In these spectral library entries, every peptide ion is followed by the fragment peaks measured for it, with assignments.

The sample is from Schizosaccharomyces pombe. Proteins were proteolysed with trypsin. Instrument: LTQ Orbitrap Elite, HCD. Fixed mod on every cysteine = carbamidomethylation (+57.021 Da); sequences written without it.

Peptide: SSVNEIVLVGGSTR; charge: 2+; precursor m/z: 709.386
> (147.0754,2) "a2"
> (175.0716,6) "b2"
> (202.0811,2) "int(GGS)"
> (214.1186,5) "int(VN)"
> (244.0926,9) "int(NE)"
> (256.1293,16) "b3-H2O"
> (274.1390,4) "b3"
> (301.1498,3) "int(SVN)"
> (343.1613,6) "int(VNE)"
> (357.1765,8) "int(NEI)"
> (358.1605,2)
> (363.1973,2) "y3"
> (388.1816,7) "b4"
> (420.2205,11) "y4"
> (445.2396,2)
> (454.1909,2)
> (456.2456,7) "int(VNEI)"
> (472.2029,2)
> (477.2410,64) "y5"
> (482.1874,4)
> (489.2319,3) "a5"
> (499.2147,7) "b5-H2O"
> (500.1985,11) "b5-NH3"
> (517.2247,25) "b5"
> (543.2769,2)
> (555.3151,3)
> (567.2778,2)
> (569.3270,3)
> (576.3094,42) "y6"
> (577.2618,2)
> (585.2876,6)
> (594.2902,3)
> (595.2736,5)
> (602.3146,7) "a6"
> (612.2986,10) "b6-H2O"
> (613.2797,7) "b6-NH3"
> (616.2954,2)
> (630.3103,14) "b6"
> (642.3515,3)
> (668.3995,3)
> (684.3547,2)
> (689.3936,66) "y7"
> (694.3364,2)
> (700.3800,4) "parent-H2O^2"
> (700.8721,2) "parent-NH3^2"
> (711.3680,7) "b7-H2O"
> (712.3500,5) "b7-NH3"
> (729.3785,13) "b7"
> (788.4616,100) "y8"
> (824.4521,5) "b8-H2O"
> (825.4395,3) "b8-NH3"
> (828.4524,2)
> (830.4373,6)
> (842.4590,7) "b8"
> (901.5458,52) "y9"
> (929.5019,2)
> (941.5302,6) "b9"
> (961.5113,4)
> (998.5526,2) "b10"
> (1030.5892,19) "y10"
> (1116.6085,2)
> (1127.5935,2) "y11-NH3"
> (1144.6296,31) "y11"
> (1243.6920,3) "y12"
Chance of being right: 99%

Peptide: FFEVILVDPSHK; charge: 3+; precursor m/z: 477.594
> (120.0806,93) "imm F"
> (147.1129,3) "y1"
> (183.1131,2)
> (185.1648,10) "int(VI-CO)"
> (187.1077,3) "int(VD-CO)"
> (199.1802,4) "int(IL-CO)"
> (201.1233,12) "int(EV-CO)"
> (211.1079,3) "int(EV-H2O)"
> (213.1593,8) "int(VI)"
> (215.1026,8) "int(VD)"
> (225.0982,2) "int(SH)"
> (225.6264,3) "y4-H2O^2"
> (227.1763,5) "int(IL)"
> (229.1183,19) "int(EV)"
> (234.6315,16) "y4^2"
> (249.1230,5) "int(FE-CO)"
> (266.1620,3) "y2-H2O"
> (267.1489,52) "a2"
> (277.1177,18) "int(FE)"
> (284.1711,8) "y2"
> (292.1449,6) "y5^2"
> (295.1438,19) "b2"
> (304.1404,2) "int(PSH-H2O)"
> (322.1497,5) "int(PSH)"
> (324.1913,4) "int(EVI-H2O)"
> (326.2436,3) "int(VIL)"
> (328.1868,5) "int(LVD)"
> (340.1609,2)
> (341.6792,4) "y6^2"
> (342.2029,10) "int(EVI)"
> (371.2039,8) "y3"
> (376.1868,15) "int(FEV)"
> (398.2204,10) "y7^2"
> (424.1867,31) "b3"
> (437.1770,3) "int(DPSH)"
> (437.2737,4)
> (450.2478,6) "y4-H2O"
> (454.7627,10) "y8^2"
> (455.2740,5)
> (461.2776,2)
> (468.2562,100) "y4"
> (489.2696,9) "int(FEVI)"
> (495.2603,7) "a4"
> (504.2977,5) "y9^2"
> (523.2551,35) "b4"
> (536.2479,3)
> (537.2692,7)
> (559.8149,6) "y10-H2O^2"
> (565.2727,6) "y5-H2O"
> (568.8177,8) "y10^2"
> (583.2834,53) "y5"
> (591.3164,3)
> (602.3524,4)
> (608.3441,9) "a5"
> (636.3391,30) "b5"
> (642.3540,9) "y11^2"
> (650.3481,2)
> (664.3375,3) "y6-H2O"
> (682.3512,57) "y6"
> (721.4341,3)
> (749.4218,13) "b6"
> (795.4353,43) "y7"
> (908.5206,21) "y8"
> (1007.5878,5) "y9"
Chance of being right: 99%

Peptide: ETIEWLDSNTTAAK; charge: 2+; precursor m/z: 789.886
> (122.9463,2)
> (122.9555,2)
> (147.1105,6) "y1"
> (159.0915,11) "imm W"
> (185.0895,3)
> (187.1414,2)
> (195.0755,3)
> (203.1029,6) "a2"
> (213.0870,22) "b2-H2O"
> (215.1388,5) "int(TI)"
> (218.1499,9) "y2"
> (231.0975,21) "b2"
> (243.1340,17) "int(IE)"
> (272.1729,2)
> (280.1668,5)
> (288.1327,3) "int(EW-CO)"
> (289.1873,7) "y3"
> (298.1192,3) "int(EW-H2O)"
> (298.1765,6)
> (308.1600,15)
> (316.1278,6) "int(EW)"
> (326.1708,43) "b3-H2O"
> (328.1490,2)
> (344.1814,16) "b3"
> (390.2342,6) "y4"
> (411.1997,2) "int(IEW-H2O)"
> (427.2204,3)
> (429.2134,7) "int(IEW)"
> (445.2283,7) "a4"
> (455.2133,22) "b4-H2O"
> (473.2241,33) "b4"
> (491.2815,5) "y5"
> (512.2445,3)
> (528.2087,2)
> (530.2587,3) "int(TIEW)"
> (545.2632,2) "y10-NH3^2"
> (546.2176,2)
> (553.7778,9) "y10^2"
> (605.3266,5) "y6"
> (613.3015,4)
> (614.2814,3)
> (618.2971,3) "y11^2"
> (623.2802,2)
> (631.3066,8) "a5"
> (641.2926,20) "b5-H2O"
> (659.3028,16) "b5"
> (674.8420,7) "y12^2"
> (692.3571,24) "y7"
> (754.3728,6) "b6-H2O"
> (772.3860,7) "b6"
> (780.8936,3)
> (781.3797,4) "parent-NH3^2"
> (807.3839,95) "y8"
> (902.4563,4) "y9-H2O"
> (903.4475,2) "y9-NH3"
> (920.4678,100) "y9"
> (953.9932,3)
> (1088.5319,3) "y10-H2O"
> (1089.5121,3) "y10-NH3"
> (1106.5464,96) "y10"
> (1217.5862,6) "y11-H2O"
> (1218.5623,3) "y11-NH3"
> (1235.5890,55) "y11"
> (1348.6708,10) "y12"
Chance of being right: 99%